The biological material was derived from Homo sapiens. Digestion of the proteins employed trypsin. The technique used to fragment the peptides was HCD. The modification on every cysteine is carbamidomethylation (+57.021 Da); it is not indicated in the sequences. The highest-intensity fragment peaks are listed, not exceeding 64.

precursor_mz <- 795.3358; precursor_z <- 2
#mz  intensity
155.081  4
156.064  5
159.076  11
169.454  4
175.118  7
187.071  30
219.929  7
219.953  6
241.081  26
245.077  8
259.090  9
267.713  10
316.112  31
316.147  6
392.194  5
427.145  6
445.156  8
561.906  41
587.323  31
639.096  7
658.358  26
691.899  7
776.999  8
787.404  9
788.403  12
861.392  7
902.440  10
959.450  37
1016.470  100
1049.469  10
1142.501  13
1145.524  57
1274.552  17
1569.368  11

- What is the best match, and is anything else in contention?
  DAEEEGGDQ(+0.98)AGQNIR (almost certain, 99%)

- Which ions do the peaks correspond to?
  175.118: y1 +R; 587.323: y5; 658.358: y6 +A; 787.404: y7 +Q(+0.98); 959.450: y9 +GD; 1016.470: y10 +G; 1145.524: y11 +E; 1274.552: y12 +E; 187.071: b2 +DA; 316.112: b3 +E; 445.156: b4 +E; 427.145: b4-H2O; 159.076: a2; 241.081: EE-H2O internal; 245.077: DQ(+0.98) internal; 259.090: EE internal

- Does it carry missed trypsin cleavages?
  It has none.

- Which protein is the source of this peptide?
  Pre-mRNA-splicing factor ATP-dependent RNA helicase PRP16 (DHX38, Q92620), residues 91 to 105.

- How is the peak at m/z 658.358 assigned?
  The m/z 658.358 peak is y6, meaning the last 6 residues (AGQNIR), charge 1+.

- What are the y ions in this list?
  y1, y5, y6, y7, y9, y10, y11 and y12.